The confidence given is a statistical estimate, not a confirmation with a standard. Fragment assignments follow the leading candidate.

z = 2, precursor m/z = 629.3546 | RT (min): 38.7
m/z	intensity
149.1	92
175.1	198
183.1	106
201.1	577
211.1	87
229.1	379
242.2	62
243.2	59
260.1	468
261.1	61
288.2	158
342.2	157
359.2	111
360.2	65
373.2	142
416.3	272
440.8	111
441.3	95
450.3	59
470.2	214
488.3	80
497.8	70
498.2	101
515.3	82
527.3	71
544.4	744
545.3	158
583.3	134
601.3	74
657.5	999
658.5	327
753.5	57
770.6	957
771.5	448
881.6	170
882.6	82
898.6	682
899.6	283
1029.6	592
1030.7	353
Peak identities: y1 at 175.1 | a2 at 201.1 | b2-H2O at 211.1 | b2 at 229.1 | y2 at 288.2 | b3-H2O at 342.2 | b3 at 360.2 | y3 at 416.3 | b4-H2O at 470.2 | b4 at 488.3 | y8^2+ at 515.3 | y4-NH3 at 527.3 | y4 at 544.4 | y4 iso1 at 545.3 | b5-H2O at 583.3 | b5 at 601.3 | y5 at 657.5 | y5 iso1 at 658.5 | y6-NH3 at 753.5 | y6 at 770.6 | y6 iso1 at 771.5 | y7-NH3 at 881.6 | y7-NH3 iso1 at 882.6 | y7 at 898.6 | y7 iso1 at 899.6 | y8 at 1029.6 | y8 iso1 at 1030.7
Candidate sequences:
1. EVMQLLQQLR (confident)
Backbone bonds with an ion: 8 of 9
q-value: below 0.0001
Source protein: MIP18 family-like domain-containing protein (Nmar_0172, A9A1U7)
Location: 183-192
Observed mass: 1256.695 Da
Order not shown by the fragments: E1-V2

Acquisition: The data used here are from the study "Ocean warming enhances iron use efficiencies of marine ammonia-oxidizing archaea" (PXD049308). The sample was taken from Nitrosopumilus maritimus SCM1. Recorded for this sample: strain: SCM1; material: whole cells; medium: trace metal clean medium with 1 mM ammonia. The peptides come from proteins digested with trypsin. Instrument of acquisition: Orbitrap Fusion. Fragments were measured at unit resolution, so match them within 0.5 m/z.